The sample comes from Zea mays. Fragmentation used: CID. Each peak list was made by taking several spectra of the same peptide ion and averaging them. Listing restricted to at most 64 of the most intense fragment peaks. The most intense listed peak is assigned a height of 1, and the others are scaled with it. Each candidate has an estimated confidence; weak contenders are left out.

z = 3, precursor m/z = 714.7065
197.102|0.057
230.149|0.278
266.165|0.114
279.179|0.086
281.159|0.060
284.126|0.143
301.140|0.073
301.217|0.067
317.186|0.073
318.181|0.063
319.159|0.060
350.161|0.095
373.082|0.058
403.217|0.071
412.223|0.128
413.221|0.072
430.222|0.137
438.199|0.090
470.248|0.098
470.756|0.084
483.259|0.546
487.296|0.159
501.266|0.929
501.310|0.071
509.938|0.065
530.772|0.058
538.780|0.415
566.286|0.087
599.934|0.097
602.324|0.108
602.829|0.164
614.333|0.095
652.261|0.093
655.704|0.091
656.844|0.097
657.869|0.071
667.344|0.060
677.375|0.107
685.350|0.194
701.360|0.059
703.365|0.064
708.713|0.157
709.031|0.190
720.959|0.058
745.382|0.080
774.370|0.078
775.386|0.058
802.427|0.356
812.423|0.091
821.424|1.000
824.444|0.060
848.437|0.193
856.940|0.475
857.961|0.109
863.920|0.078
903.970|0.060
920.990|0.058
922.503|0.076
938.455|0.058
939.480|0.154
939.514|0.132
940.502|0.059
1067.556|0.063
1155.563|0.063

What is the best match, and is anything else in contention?
  (ac)-ASTKAPGPGEKHHSIDAQLR (confidence 99%)

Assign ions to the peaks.
int(TK) = 230.149 | b3-H2O = 284.126 | int(STK) = 317.186 | int(KHH) = 403.217 | b4-H2O = 412.223 | b4-H2O iso1 = 413.221 | b4 = 430.222 | int(PGPGE) = 438.199 | y8++ = 470.248 | y8++ iso1 = 470.756 | b5-H2O = 483.259 | y4 = 487.296 | b5 = 501.266 | y9++ = 538.780 | int(PGPGEK) = 566.286 | y5 = 602.324 | y10++ = 602.829 | y17+++ = 614.333 | y11++ = 667.344 | prec-H2O+++ = 708.713 | prec-NH3+++ = 709.031 | y7 = 802.427 | y15-H2O++ = 812.423 | y15++ = 821.424 | y16-NH3++ = 848.437 | y16++ = 856.940 | b17++ = 863.920 | y17++ = 920.990 | b10 = 938.455 | y8 = 939.514 | y8 iso1 = 940.502